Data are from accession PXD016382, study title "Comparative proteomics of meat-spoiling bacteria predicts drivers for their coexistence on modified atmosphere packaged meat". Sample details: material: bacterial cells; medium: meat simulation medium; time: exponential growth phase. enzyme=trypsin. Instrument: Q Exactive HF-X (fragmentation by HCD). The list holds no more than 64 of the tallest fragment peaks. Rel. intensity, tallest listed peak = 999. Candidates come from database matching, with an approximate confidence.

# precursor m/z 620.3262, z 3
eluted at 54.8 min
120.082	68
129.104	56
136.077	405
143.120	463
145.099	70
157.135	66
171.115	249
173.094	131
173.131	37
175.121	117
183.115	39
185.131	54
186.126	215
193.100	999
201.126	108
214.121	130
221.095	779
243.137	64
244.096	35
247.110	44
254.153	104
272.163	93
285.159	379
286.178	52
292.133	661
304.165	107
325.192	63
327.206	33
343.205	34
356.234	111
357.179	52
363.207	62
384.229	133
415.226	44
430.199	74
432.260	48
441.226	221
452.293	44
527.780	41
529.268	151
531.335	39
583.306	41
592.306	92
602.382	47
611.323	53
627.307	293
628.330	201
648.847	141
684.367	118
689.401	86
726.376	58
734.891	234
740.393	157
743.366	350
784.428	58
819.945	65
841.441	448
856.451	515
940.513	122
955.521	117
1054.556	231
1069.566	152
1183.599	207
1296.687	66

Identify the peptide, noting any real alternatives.
1. GYAVTALENVTLWHER | confident, 99%

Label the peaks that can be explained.
y1 +R 175.121
y2 +E 304.165
y3 +H 441.226
y4 +W 627.307
y5 +L 740.393
y6 +T 841.441
y7 +V 940.513
y8 +N 1054.556
y8++ 527.780
y9 +E 1183.599
y9++ 592.306
y10 +L 1296.687
y10++ 648.847
y11++ +A 684.367
y12++ +T 734.891
y13++ +V 784.428
y14++ +A 819.945
b2 +GY 221.095
b3 +A 292.133
y12-NH3++ 726.376
a2 193.100
int AV-CO 143.120
int TA-CO 145.099
int AL-CO 157.135
int AV 171.115
int TA 173.094
int VT-CO 173.131
int VT-H2O 183.115
int AL 185.131
int NV-CO 186.126
int VT 201.126
int NV 214.121
int LE 243.137
int EN 244.096
int AVT-H2O 254.153
int AVT 272.163
int TAL 286.178
int LEN 357.179
int TALE 415.226
imm. Y 136.077

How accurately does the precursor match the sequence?
The calculated value is m/z 620.3197, and the resulting error is +10.4 ppm.

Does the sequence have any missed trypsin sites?
None present.